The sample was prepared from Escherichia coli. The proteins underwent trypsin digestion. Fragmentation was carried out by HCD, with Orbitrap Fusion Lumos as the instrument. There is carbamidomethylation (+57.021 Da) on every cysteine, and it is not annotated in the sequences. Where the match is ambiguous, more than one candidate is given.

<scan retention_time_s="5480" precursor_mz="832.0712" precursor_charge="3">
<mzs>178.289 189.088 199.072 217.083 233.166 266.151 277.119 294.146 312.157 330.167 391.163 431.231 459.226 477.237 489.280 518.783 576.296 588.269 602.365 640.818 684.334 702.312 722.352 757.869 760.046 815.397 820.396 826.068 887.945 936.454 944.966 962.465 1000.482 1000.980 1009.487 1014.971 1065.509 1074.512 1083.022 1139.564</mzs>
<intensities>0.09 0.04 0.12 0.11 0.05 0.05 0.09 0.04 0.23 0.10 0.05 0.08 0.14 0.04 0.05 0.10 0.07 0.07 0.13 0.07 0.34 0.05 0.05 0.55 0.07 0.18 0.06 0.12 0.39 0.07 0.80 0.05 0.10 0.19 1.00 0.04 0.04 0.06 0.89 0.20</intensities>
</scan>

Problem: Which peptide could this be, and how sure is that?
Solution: ESLFENLFFSEDRYDLSAVGR
Assignment confidence: 99%

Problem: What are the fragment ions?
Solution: 489.280 y5; 602.365 y6; 518.783 y9++; 576.296 y10++; 640.818 y11++; 684.334 y12++; 757.869 y13++; 887.945 y15++; 944.966 y16++; 1009.487 y17++; 1083.022 y18++; 722.352 y18+++; 1139.564 y19++; 760.046 y19+++; 217.083 b2; 330.167 b3; 477.237 b4; 936.454 y16-NH3++; 1000.482 y17-H2O++; 1000.980 y17-NH3++; 1074.512 y18-NH3++; 199.072 b2-H2O; 312.157 b3-H2O; 459.226 b4-H2O; 588.269 b5-H2O; 702.312 b6-H2O; 815.397 b7-H2O; 962.465 b8-H2O; 189.088 a2; 826.068 precursor-H2O+++; 277.119 internal FE; 391.163 internal FEN